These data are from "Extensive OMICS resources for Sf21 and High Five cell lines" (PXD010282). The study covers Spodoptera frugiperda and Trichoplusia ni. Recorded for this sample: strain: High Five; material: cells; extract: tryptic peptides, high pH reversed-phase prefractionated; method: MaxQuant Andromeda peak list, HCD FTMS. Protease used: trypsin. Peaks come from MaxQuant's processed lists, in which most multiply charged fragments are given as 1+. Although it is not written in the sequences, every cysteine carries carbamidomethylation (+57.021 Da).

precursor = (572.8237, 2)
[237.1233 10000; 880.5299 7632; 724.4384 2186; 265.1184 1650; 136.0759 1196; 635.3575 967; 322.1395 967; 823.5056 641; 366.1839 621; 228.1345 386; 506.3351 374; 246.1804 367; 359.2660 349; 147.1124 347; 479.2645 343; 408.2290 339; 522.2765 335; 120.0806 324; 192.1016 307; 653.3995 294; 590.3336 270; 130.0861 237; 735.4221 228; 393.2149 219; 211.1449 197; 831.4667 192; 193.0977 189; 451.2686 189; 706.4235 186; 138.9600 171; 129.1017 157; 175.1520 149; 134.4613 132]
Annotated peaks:
- 120.0806: imm(F)
- 129.1017: y1-H2O
- 130.0861: y1-NH3
- 136.0759: imm(Y)
- 147.1124: y1
- 228.1345: internal-GVA
- 237.1233: a2
- 246.1804: y2
- 265.1184: b2
- 322.1395: b3
- 359.2660: y3
- 366.1839: internal-AFF
- 408.2290: internal-FFL
- 479.2645: internal-AFFL
- 506.3351: y4
- 653.3995: y5
- 724.4384: y6
- 823.5056: y7
- 880.5299: y8
Assignment: TYGVAFFLVK (99%)
Modifications: none
Explained intensity: 88%
Bonds covered: 8 of 9
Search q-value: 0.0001
Observed mass: 1143.633 Da
Residues whose order the peaks leave open: T1-Y2